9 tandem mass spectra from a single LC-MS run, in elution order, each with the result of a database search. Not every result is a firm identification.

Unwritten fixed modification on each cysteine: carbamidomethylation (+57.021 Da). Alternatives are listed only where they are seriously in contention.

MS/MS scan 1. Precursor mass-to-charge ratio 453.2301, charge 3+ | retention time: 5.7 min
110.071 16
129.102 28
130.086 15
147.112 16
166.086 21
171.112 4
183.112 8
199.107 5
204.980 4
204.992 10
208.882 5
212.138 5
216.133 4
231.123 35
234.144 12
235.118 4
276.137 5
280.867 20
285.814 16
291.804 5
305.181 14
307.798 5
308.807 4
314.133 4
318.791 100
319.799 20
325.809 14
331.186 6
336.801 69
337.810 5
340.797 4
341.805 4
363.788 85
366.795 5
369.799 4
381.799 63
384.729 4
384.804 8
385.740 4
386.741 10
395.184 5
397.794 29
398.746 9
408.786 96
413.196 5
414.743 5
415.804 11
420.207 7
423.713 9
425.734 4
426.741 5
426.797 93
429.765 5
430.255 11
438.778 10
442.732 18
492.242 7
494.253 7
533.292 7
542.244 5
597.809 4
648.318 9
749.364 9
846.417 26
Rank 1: VM[Oxidation]KHPTDLDASK
Estimated probability: 0.99
Molecular formula: C57H96N16O20S
From protein: Creatine kinase S-type, mitochondrial (Ckmt2, Q6P8J7)
Residues: 138-149
Taxon: Mus musculus
Annotated peaks:
129.102  y(1)-H2O
846.417  y(8)
147.112  y(1)
110.071  imm. H
130.086  y(1)-NH3
305.181  y(3)
234.144  y(2)
423.713  y(8)++
749.364  y(7)
648.318  y(6)
183.112  b(2)-CH4SO
494.253  b(4)-H2O
420.207  y(4)
533.292  y(5)
492.242  y(9)++
413.196  b(7)++
216.133  y(2)-H2O

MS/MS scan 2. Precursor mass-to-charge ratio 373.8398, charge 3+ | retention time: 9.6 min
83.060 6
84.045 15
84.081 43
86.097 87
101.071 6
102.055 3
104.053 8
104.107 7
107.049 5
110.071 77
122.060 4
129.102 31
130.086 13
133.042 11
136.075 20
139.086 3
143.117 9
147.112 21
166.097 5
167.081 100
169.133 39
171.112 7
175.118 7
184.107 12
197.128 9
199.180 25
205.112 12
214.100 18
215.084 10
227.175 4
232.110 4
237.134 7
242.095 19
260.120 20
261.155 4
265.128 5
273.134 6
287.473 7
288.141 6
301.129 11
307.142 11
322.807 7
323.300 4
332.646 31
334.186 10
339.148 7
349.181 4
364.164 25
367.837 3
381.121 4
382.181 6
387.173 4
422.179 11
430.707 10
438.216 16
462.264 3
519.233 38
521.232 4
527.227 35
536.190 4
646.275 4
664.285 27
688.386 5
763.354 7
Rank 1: QMPVHYGCK
Estimated probability: 0.99
Molecular formula: C48H74N14O13S2
From protein: 2-oxoisovalerate dehydrogenase subunit alpha, mitochondrial (Bckdha, P50136)
Residues: 187-195
Taxon: Mus musculus
Annotated peaks:
110.071  imm. H
84.081  imm. K-NH3
527.227  y(4)
129.102  y(1)-H2O
332.646  y(5)++
664.285  y(5)
364.164  y(3)
147.112  y(1)
136.075  imm. Y
242.095  b(2)-H2O
438.216  b(4)-H2O
84.045  imm. Q-NH3
130.086  y(1)-NH3
307.142  y(2)
133.042  imm. C(cam)
430.707  y(7)++
334.186  internal PVH
104.053  imm. M
763.354  y(6)
339.148  b(3)-H2O
287.473  y(7)+++
288.141  b(5)-H2O++
382.181  y(6)++
101.071  a(1)
381.121  internal YGC
232.110  a(2)
367.837  precursor-H2O+++

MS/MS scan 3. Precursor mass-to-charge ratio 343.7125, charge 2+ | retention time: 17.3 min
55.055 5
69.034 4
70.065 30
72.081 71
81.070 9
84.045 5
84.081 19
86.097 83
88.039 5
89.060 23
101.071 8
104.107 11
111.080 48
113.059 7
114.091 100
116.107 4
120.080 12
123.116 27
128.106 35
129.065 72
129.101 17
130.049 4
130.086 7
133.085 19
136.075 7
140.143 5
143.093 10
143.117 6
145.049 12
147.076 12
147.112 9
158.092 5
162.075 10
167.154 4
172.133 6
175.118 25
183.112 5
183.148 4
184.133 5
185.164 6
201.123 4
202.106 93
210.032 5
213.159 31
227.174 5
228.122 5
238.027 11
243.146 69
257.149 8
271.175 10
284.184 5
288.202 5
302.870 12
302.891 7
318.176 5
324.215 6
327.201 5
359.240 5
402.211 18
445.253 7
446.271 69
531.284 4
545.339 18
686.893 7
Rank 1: unknown

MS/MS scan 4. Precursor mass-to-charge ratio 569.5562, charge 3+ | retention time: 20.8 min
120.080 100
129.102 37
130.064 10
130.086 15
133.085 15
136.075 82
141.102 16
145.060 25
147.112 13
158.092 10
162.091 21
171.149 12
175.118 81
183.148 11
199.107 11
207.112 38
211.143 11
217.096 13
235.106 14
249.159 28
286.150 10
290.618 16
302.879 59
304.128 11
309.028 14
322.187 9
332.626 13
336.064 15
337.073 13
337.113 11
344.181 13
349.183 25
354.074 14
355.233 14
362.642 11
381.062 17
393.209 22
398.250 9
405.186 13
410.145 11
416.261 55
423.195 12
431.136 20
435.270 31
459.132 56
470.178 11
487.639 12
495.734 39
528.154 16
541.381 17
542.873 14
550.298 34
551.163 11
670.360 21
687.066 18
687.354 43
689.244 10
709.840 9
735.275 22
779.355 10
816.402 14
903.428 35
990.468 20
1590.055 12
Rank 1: no peptide assigned

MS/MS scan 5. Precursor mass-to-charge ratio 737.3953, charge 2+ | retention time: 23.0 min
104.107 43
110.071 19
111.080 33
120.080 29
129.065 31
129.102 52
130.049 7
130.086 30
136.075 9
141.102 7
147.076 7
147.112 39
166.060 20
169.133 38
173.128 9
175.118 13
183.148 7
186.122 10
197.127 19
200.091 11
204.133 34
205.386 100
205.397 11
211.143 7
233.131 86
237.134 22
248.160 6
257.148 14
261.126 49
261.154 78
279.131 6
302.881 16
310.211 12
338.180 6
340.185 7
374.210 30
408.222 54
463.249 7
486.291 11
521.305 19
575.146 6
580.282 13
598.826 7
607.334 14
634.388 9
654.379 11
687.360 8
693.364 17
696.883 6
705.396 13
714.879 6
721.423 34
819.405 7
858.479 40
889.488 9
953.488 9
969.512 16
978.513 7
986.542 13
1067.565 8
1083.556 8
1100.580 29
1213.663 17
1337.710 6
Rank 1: M[Oxidation]LLNQHSLLFGGK
Estimated probability: 0.99
Molecular formula: C66H108N18O18S
From protein: [Pyruvate dehydrogenase (acetyl-transferring)] kinase isozyme 1, mitochondrial (Pdk1, Q8BFP9)
Residues: 193-205
Taxon: Mus musculus
Annotated peaks:
233.131  a(2)
261.154  y(3)
408.222  y(4)
129.102  y(1)-H2O
261.126  b(2)
858.479  y(8)
147.112  y(1)
721.423  y(7)
204.133  y(2)
130.086  y(1)-NH3
374.210  b(3)
120.080  imm. F
1100.580  y(10)
521.305  y(5)
110.071  imm. H
197.127  b(2)-CH4SO
969.512  y(9)-NH3
986.542  y(9)
705.396  precursor-CH4SO++
310.211  b(3)-CH4SO
186.122  y(2)-H2O
634.388  y(6)
889.488  b(8)-CH4SO
953.488  b(8)
1083.556  y(10)-NH3
598.826  y(11)-NH3++
338.180  internal HSL

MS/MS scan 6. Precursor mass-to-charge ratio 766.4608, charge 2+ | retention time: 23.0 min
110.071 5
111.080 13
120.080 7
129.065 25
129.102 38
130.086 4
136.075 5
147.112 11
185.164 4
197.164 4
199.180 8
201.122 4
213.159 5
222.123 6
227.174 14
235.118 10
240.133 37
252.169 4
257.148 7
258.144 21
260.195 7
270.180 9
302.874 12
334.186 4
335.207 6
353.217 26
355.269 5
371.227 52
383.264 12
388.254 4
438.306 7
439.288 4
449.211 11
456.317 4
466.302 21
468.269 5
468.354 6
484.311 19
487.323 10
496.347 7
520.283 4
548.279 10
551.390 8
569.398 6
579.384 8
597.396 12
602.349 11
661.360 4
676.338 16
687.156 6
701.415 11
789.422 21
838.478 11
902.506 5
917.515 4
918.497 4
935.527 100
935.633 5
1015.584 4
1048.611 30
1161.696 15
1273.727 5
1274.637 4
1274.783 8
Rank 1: EKLILPHVDVQLK
Estimated probability: 0.99
Molecular formula: C71H122N18O19
From protein: Isocitrate dehydrogenase [NADP], mitochondrial (Idh2, P54071)
Residues: 68-80
Taxon: Mus musculus
Annotated peaks:
935.527  y(8)
371.227  b(3)
129.102  y(1)-H2O
240.133  b(2)-H2O
1048.611  y(9)
353.217  b(3)-H2O
258.144  b(2)
466.302  b(4)-H2O
484.311  b(4)
676.338  internal PHVDVQ
1161.696  y(10)
227.174  internal LI
597.396  b(5)
602.349  y(5)
147.112  y(1)
838.478  y(7)
701.415  y(6)
449.211  internal PHVD
235.118  internal PH
548.279  internal PHVDV
487.323  y(4)
1274.783  y(11)
579.384  b(5)-H2O
199.180  internal LI-CO
260.195  y(2)
569.398  a(5)
468.354  internal KLIL
468.269  y(8)++
355.269  internal KLI
110.071  imm. H
130.086  y(1)-NH3
456.317  a(4)
918.497  y(8)-NH3
334.186  internal PHV
388.254  y(3)
917.515  y(8)-H2O

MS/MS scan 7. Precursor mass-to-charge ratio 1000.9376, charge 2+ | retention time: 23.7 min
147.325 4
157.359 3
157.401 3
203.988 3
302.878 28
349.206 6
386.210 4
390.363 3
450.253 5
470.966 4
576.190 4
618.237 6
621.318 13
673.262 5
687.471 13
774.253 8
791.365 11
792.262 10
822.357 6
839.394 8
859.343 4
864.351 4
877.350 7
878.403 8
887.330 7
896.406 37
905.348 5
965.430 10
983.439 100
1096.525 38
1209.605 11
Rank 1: not identified

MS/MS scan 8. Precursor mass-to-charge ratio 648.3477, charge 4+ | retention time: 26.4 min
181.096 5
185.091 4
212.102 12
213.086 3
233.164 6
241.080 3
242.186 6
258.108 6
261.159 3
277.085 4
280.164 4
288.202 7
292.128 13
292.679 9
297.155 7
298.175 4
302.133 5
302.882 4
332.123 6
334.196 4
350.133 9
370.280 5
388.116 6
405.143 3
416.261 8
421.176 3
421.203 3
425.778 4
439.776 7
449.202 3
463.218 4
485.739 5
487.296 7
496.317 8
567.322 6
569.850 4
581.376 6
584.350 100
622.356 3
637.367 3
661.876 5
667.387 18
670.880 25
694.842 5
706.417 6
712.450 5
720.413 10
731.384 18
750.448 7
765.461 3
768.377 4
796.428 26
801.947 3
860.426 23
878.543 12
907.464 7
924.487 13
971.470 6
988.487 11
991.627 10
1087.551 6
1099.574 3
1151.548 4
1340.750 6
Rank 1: KLKPNPSLLFSDVYQEM[Oxidation]PAQLR
Estimated probability: 0.99
Molecular formula: C117H188N30O34S
From protein: 2-oxoisovalerate dehydrogenase subunit alpha, mitochondrial (Bckdha, P50136)
Residues: 397-418
Taxon: Mus musculus
Annotated peaks:
584.350  y(5)
796.428  y(7)-CH4SO
670.880  b(12)++
860.426  y(7)
667.387  y(6)-CH4SO
731.384  y(6)
924.487  y(8)-CH4SO
292.128  internal YQ
212.102  internal PN
878.543  b(8)
988.487  y(8)
720.413  b(13)++
991.627  b(9)
292.679  y(5)++
350.133  internal FSD
496.317  b(9)++
416.261  y(3)
297.155  internal PAQ
487.296  y(4)
439.776  b(8)++
288.202  y(2)
581.376  b(5)
1340.750  b(12)
233.164  internal LF-CO
567.322  y(5)-NH3
332.123  internal FSD-H2O
258.108  internal QE
242.186  b(2)
1087.551  y(9)-CH4SO
661.876  b(12)-H2O++
302.133  internal SDV
370.280  b(3)
485.739  y(8)-H2O++
298.175  internal PSL
1151.548  y(9)
277.085  internal EM[Oxidation]
463.218  internal LFSD
185.091  internal PS
569.850  b(10)++
280.164  internal PSL-H2O
449.202  internal FSDV
261.159  internal LF
405.143  internal QEM[Oxidation]
765.461  b(7)
622.356  internal PNPSLL
801.947  b(14)++

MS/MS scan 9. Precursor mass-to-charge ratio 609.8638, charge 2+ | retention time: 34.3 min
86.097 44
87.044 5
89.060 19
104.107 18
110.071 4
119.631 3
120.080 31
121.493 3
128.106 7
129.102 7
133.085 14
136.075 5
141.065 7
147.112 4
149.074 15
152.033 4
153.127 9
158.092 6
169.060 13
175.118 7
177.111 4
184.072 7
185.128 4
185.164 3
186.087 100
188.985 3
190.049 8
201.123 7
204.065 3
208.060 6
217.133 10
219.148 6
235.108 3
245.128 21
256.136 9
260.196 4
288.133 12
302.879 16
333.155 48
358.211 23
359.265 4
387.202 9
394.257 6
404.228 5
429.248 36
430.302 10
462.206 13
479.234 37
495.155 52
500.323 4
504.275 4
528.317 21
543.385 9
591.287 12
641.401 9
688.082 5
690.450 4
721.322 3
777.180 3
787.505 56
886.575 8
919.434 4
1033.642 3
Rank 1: ANFVPFIAVLK
Estimated probability: 0.99
Molecular formula: C61H95N13O13
From protein: AFG1-like ATPase (Afg1l, Q3V384)
Residues: 259-269
Taxon: Mus musculus
Annotated peaks:
186.087  b(2)
787.505  y(7)
333.155  b(3)
86.097  imm. L/I
429.248  internal PFIA
120.080  imm. F
358.211  internal PFI
528.317  internal PFIAV
245.128  internal PF
169.060  b(2)-NH3
430.302  y(4)
217.133  internal PF-CO
543.385  y(5)
641.401  internal PFIAVL
886.575  y(8)
129.102  y(1)-H2O
158.092  a(2)
394.257  y(7)++
260.196  y(2)
359.265  y(3)
185.128  internal IA
147.112  y(1)
690.450  y(6)
1033.642  y(9)

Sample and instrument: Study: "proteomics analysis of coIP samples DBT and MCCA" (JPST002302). Sample source (organism): Mus musculus. Recorded for this sample: treatment: anti-DBT antibody pull-down. The proteins underwent trypsin digestion. Instrument: Q Exactive; fragmentation: HCD.